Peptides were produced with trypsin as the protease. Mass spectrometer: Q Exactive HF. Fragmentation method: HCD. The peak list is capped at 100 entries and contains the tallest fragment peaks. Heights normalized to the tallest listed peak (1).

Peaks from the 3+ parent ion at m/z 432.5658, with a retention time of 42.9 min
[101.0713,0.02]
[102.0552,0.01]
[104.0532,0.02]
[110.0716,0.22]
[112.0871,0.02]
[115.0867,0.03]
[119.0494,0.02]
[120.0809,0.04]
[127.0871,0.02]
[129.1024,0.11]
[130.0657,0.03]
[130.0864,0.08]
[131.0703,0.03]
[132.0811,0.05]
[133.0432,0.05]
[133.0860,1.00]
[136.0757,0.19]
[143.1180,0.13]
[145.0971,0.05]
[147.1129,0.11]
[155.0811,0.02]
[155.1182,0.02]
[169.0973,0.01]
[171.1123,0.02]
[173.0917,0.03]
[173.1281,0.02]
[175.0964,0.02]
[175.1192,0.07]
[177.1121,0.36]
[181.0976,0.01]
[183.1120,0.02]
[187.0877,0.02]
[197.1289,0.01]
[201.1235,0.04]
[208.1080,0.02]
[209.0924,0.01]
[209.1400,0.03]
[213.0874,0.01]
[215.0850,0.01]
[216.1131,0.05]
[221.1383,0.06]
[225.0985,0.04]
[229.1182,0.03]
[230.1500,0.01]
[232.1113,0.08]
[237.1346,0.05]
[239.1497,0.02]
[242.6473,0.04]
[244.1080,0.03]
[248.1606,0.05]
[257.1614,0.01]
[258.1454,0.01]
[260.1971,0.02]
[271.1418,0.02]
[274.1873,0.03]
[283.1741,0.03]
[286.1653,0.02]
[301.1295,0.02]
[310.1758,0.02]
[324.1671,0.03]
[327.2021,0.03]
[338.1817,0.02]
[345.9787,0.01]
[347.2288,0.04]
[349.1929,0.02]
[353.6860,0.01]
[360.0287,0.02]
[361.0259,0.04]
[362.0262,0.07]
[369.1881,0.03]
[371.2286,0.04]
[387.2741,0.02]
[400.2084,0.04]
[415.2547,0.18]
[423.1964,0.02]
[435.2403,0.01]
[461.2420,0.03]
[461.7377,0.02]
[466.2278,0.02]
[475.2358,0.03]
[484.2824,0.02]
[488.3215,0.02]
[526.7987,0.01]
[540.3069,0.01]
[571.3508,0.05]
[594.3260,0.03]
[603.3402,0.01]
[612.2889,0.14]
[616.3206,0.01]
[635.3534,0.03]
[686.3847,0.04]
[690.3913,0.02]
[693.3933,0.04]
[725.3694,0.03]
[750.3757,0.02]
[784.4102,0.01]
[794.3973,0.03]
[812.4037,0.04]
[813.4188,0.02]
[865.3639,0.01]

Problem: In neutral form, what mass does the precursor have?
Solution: Taking the proton mass 1.00728 off the m/z and then multiplying by 3 gives 1294.676 Da.

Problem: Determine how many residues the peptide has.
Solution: It has 11 residues.

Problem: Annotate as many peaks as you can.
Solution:
mz,ion
147.1129,y1
248.1606,y2
347.2288,y3
484.2824,y4
242.6473,y4++
286.1653,y5++
526.7987,y9++
244.1080,b2
400.2084,b3
612.2889,b5
725.3694,b6
812.4037,b7
475.2358,b8++
129.1024,y1-H2O
130.0864,y1-NH3
230.1500,y2-H2O
794.3973,b7-H2O
466.2278,b8-H2O++
216.1131,a2
784.4102,a7
324.1671,int(SHV)
338.1817,int(LSH)
369.1881,int(RPD)
110.0716,Imm-H
112.0871,Imm-R-NH3

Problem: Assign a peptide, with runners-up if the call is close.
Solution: GWRPDLSHVTK (firm, 99%)

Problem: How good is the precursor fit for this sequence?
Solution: By calculation the m/z is 432.5667, which means an error of -2.0 ppm.

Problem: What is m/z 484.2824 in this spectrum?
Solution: The peak at m/z 484.2824 is y4: the last 4 residues (HVTK), charge 1+.